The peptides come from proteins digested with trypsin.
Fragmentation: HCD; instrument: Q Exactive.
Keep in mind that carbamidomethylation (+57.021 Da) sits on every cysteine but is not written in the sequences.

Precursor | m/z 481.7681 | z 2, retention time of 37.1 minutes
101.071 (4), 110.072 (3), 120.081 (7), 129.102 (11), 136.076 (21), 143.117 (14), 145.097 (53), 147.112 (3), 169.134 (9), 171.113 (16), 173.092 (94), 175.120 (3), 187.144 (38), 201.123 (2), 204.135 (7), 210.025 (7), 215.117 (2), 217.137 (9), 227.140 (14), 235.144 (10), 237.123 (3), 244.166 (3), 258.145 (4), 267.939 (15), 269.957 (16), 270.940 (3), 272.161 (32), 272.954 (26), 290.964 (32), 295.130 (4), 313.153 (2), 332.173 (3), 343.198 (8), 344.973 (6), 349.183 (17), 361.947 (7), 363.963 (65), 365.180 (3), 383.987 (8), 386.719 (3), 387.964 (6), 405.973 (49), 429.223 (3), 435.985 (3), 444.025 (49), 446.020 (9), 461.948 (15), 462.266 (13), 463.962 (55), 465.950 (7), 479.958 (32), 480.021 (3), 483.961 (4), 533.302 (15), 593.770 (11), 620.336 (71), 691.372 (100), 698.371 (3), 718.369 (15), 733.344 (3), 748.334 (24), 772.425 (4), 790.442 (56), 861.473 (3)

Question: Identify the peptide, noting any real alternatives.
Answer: TAVASALSSR
Confidence: 0.99

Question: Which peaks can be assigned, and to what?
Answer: y7 (691.37), b2 (173.09), y6 (620.34), y8 (790.44), a2 (145.10), b3 (272.16), y3 (349.18), int. AV (171.11), y5 (533.30), int. AV-28 (143.12), y4 (462.27), b4 (343.20), int. VAS (258.15), y8-18 (772.43), y9 (861.47), y8-18^2+ (386.72), a3 (244.17), y1 (175.12), int. LS (201.12)

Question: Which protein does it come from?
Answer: Hemoglobin subunit gamma-1 (HBG1, P69891), residues 136 to 145.

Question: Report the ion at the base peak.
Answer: Identity of m/z 691.372: y7 - the last 7 residues (ASALSSR), charge 1+.

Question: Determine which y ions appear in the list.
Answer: y1, y3, y4, y5, y6, y7, y8 and y9.